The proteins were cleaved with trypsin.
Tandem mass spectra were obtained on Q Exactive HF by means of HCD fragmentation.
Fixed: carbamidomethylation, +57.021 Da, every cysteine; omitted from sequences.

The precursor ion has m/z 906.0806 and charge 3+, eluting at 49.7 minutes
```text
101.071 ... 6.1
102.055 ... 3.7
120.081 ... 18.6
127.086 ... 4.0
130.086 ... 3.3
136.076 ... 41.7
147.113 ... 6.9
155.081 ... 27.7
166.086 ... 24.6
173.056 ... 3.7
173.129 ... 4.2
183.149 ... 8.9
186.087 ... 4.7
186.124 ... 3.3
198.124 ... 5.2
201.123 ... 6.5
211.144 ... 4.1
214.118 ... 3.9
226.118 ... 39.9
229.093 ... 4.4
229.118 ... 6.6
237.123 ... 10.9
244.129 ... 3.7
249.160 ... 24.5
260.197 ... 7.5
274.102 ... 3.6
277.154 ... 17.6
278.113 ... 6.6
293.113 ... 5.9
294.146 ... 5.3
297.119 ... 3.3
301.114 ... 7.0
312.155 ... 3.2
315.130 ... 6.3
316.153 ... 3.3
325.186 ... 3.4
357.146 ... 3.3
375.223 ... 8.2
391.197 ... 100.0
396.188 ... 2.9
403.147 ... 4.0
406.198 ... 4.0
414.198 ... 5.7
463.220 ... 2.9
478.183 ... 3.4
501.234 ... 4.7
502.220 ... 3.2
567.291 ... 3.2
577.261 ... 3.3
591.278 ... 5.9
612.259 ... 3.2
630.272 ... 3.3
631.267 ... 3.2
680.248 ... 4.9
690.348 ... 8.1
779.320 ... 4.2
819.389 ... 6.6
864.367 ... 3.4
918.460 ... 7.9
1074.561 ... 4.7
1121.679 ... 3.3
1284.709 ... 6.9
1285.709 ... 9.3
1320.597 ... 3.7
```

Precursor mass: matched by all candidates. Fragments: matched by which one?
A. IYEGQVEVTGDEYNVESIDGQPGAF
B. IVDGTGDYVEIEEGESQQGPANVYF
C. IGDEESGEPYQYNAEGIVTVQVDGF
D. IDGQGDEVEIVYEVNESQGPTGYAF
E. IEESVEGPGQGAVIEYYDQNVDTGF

IYEGQVEVTGDEYNVESIDGQPGAF, labeled A. Matching the b and y ions to the spectrum gives 12 for A, 1 for B, 2 for C, 4 for D and 1 for E.

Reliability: 0.99
Annotated peaks: 166.086 = y1, 237.123 = y2, 294.146 = y3, 391.197 = y4, 277.154 = b2, 406.198 = b3, 463.220 = b4, 591.278 = b5, 690.348 = b6, 819.389 = b7, 918.460 = b8, 1320.597 = b12, 249.160 = a2, 127.086 = internal-PG-CO, 155.081 = internal-PG, 173.056 = internal-GD, 173.129 = internal-VT-CO, 186.087 = internal-GQ, 186.124 = internal-NV-CO, 198.124 = internal-QP-CO, 201.123 = internal-VT, 214.118 = internal-NV, 226.118 = internal-QP, 229.118 = internal-VE, 274.102 = internal-TGD, 278.113 = internal-YN, 293.113 = internal-YE, 297.119 = internal-EGQ-H2O, 301.114 = internal-DGQ, 315.130 = internal-EGQ, 316.153 = internal-VES, 403.147 = internal-TGDE, 414.198 = internal-EGQV, 101.071 = imm(Q), 102.055 = imm(E), 120.081 = imm(F), 136.076 = imm(Y)